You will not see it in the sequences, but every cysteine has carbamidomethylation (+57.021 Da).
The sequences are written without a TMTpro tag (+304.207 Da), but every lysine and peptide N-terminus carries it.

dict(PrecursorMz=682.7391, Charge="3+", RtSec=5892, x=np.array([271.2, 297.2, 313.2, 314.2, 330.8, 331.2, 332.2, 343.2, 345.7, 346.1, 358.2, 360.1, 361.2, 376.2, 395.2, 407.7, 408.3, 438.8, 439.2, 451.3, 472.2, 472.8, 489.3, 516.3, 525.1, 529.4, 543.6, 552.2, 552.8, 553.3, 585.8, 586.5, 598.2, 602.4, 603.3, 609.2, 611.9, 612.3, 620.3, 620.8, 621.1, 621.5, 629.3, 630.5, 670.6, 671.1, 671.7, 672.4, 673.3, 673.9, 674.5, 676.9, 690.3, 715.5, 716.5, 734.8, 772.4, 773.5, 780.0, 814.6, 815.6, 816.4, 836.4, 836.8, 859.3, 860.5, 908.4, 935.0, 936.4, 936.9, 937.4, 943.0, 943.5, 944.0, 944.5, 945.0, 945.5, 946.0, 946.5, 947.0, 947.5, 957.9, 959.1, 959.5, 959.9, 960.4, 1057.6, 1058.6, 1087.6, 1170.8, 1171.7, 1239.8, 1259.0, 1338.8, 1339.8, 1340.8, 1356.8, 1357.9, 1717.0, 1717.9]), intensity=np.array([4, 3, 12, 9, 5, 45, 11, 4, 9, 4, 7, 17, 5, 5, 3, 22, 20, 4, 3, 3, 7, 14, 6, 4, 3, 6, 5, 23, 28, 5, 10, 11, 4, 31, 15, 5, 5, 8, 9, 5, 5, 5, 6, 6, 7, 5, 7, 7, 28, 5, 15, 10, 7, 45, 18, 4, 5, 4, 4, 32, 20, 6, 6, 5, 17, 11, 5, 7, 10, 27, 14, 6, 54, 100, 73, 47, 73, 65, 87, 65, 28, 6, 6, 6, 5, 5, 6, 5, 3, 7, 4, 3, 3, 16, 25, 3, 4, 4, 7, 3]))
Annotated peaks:
y2 +RR	331.2
y4++ +FD	297.2
y5 +P	690.3
y5++	345.7
y6++ +V	395.2
y9++ +NLS	552.2
b1 +A	376.2
b2 +L	489.3
b3 +I	602.4
b4 +L	715.5
b5 +V	814.6
b6 +E	943.5
b7 +N	1057.6
b7++	529.4
b8 +L	1170.8
b8++	585.8
b9++ +S	629.3
b10 +V	1356.8
b14++	936.9
y2-H2O	313.2
y5-H2O	672.4
y5-NH3	673.3
y6-NH3	772.4
b9-H2O	1239.8
b10-H2O	1338.8
b10-NH3	1339.8
precursor-H2O+++	676.9
b3 13C	603.3
b4 13C	716.5
b5 13C	815.6
b7 13C	1058.6
b8 13C	1171.7
b10-NH3 13C	1340.8
b10 13C	1357.9
Putative peptide: ALILVENLSVPFDRR (confident, 99%)
Molecular formula: C87[13C]7H157N23[15N]2O25
Calculated monoisotopic mass: 2045.1958 Da
Mass error: -0.2 ppm
Intensity explained: 34%
Bond coverage: 13 of 14
Species: Streptomyces formicae
Precursor neutral mass: 2045.195 Da

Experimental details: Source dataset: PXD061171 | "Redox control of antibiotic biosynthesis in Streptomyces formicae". The origin of the sample is Streptomyces formicae. Experimental condition: material: whole-cell biomass; medium: SFM agar; time: 5 days growth. Protease: trypsin. Spectra were recorded on Orbitrap Eclipse using CID fragmentation. Fragment m/z values are accurate only to about 0.5.